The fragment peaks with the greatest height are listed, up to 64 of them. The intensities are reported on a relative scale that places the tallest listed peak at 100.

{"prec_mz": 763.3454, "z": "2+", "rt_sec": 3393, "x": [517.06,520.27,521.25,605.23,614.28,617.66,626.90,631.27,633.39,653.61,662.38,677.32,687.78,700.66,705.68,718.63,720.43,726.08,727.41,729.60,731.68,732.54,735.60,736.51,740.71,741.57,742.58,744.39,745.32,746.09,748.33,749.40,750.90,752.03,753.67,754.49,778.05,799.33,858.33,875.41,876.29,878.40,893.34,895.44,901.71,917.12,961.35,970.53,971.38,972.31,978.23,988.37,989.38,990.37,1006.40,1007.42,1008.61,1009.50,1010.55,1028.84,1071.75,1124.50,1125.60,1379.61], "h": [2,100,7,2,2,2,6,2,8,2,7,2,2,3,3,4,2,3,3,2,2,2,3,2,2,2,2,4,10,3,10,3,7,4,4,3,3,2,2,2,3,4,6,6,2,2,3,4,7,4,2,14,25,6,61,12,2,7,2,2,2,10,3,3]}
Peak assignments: y4 (520.27); y5 +I (633.39); y6 +D (748.33); y7 +F (895.44); y8 +N (1009.50); y9 +D (1124.50); y10++ +Q (626.90); y11++ +A (662.38); b6 (631.27); b8 +FD (893.34); b9 +I (1006.40); b12 +PFE (1379.61); y7-NH3 (878.40); b6-NH3 (614.28); b8-H2O (875.41); b8-NH3 (876.29); b9-H2O (988.37); b9-NH3 (989.38); y4 isotope (521.25); y6 isotope (749.40); b9-NH3 isotope (990.37); b9 isotope (1007.42); y8 isotope (1010.55); y9 isotope (1125.60)
Peptide candidates:
1. DSAQDNFDIPFEK 0.99
Mods: none
Chemical formula: C67H96N16O25
Precursor mass error: +2.0 ppm
Matched intensity: 72%
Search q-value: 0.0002
Order not shown by the fragments: D1-S2, P10-E12

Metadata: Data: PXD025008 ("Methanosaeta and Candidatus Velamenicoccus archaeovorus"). Recorded for this sample: run type: fraction series; organism: Methanosaeta and Candidatus Velamenicoccus archaeovorus (enrichment culture); material: cells; medium: methanogenic medium with limonene as carbon source; extract: 10 000 S pellet (10kS cells); fraction: gel slice 01. Enzymatic digestion was performed using trypsin. The instrument was LTQ Orbitrap Velos, and the fragmentation method was CID. Expect fragment mass errors of up to 0.5 m/z.